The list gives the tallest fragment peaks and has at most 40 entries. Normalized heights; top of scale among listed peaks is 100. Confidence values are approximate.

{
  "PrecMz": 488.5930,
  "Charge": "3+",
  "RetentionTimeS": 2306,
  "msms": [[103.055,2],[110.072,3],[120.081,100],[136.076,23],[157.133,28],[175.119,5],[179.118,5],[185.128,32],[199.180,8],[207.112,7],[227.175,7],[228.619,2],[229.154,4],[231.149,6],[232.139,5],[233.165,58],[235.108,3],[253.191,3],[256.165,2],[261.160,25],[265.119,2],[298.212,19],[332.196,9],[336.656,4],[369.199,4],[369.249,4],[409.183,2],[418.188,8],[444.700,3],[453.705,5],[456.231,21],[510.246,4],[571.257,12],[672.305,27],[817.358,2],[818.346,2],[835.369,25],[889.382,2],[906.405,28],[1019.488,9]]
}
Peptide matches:
  FLALLAYTDSHGR (0.99)
Mods: none
Formula: C67H102N18O19
Calculated monoisotopic mass: 1462.7569 Da
Share of listed intensity explained: 96%
Backbone bonds with an ion: 11 of 12
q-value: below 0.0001
Neutral mass: 1462.757 Da
Residues the ladder does not order: F1-L2
Assignments: 175.119 = y1, 232.139 = y2, 369.199 = y3, 456.231 = y4, 228.619 = y4(2+), 571.257 = y5, 672.305 = y6, 336.656 = y6(2+), 835.369 = y7, 418.188 = y7(2+), 906.405 = y8, 453.705 = y8(2+), 1019.488 = y9, 510.246 = y9(2+), 261.160 = b2, 332.196 = b3, 817.358 = y7-H2O, 818.346 = y7-NH3, 409.183 = y7-H2O(2+), 889.382 = y8-NH3, 444.700 = y8-H2O(2+), 233.165 = a2, 157.133 = LA-CO internal, 185.128 = LA internal, 199.180 = LL-CO internal, 207.112 = AY-CO internal, 227.175 = LL internal, 235.108 = AY internal, 265.119 = YT internal, 298.212 = LAL internal, 369.249 = ALLA internal, 110.072 = immonium H, 120.081 = immonium F, 136.076 = immonium Y

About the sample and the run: The digestion used trypsin. What were the spectra measured on? Q Exactive.